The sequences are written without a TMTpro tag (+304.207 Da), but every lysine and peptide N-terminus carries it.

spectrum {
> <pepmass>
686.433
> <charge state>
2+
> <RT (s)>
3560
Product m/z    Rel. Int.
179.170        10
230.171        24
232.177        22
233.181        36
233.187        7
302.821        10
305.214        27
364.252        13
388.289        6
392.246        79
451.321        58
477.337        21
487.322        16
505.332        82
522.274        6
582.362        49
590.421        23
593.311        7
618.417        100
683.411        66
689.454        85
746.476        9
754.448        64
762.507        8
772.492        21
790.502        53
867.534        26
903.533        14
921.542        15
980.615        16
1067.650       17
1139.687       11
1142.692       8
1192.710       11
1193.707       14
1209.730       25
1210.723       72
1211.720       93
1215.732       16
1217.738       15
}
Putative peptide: SLLATMK [almost certain, 99%]
Modifications: only the fixed ones | Chemical formula: C49[13C]14H112N10[15N]4O16S
Identified fragments:
* 451.321 = y1
* 582.362 = y2
* 683.411 = y3
* 754.448 = y4
* 867.534 = y5
* 980.615 = y6
* 392.246 = b1
* 505.332 = b2
* 618.417 = b3
* 689.454 = b4
* 790.502 = b5
* 921.542 = b6
* 487.322 = b2-H2O
* 772.492 = b5-H2O
* 903.533 = b6-H2O
* 364.252 = a1
* 477.337 = a2
* 590.421 = a3
* 762.507 = a5
* 305.214 = tag ion

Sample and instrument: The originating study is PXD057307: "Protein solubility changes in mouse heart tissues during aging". The biological source of the sample is Mus musculus. Sample conditions: material: heart tissue; fraction: 40. Enzyme used for proteolysis: trypsin. Instrument: Q Exactive HF (fragmentation by HCD).